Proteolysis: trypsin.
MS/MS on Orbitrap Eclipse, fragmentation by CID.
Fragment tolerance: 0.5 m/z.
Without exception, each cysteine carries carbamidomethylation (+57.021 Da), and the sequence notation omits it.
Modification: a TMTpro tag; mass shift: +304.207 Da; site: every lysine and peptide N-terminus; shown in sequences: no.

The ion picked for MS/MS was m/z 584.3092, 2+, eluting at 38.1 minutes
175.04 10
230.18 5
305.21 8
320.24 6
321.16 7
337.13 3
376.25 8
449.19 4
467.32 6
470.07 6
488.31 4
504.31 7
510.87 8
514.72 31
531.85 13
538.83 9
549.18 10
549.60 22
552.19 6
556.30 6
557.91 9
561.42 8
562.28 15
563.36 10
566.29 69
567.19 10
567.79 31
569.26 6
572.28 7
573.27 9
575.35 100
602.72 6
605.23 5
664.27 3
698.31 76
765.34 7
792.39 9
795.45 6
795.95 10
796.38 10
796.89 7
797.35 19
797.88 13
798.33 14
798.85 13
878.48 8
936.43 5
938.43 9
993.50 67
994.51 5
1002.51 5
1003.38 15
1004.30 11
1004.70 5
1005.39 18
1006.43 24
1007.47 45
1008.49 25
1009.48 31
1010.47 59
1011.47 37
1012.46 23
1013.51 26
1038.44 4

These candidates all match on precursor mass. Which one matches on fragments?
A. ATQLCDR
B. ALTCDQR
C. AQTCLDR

C
Matches among the b and y ions: 7 for A, 4 for B and 10 for C.

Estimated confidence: confident
Peak annotations:
* 575.35 = prec-H2O²⁺
* 993.50 = b(6)
* 175.04 = y(1)
* 792.39 = y(6)
* 376.25 = b(1)
* 878.48 = b(5)
* 765.34 = b(4)
* 504.31 = b(2)
* 994.51 = b(6) 13C
* 605.23 = b(3)
* 664.27 = y(5)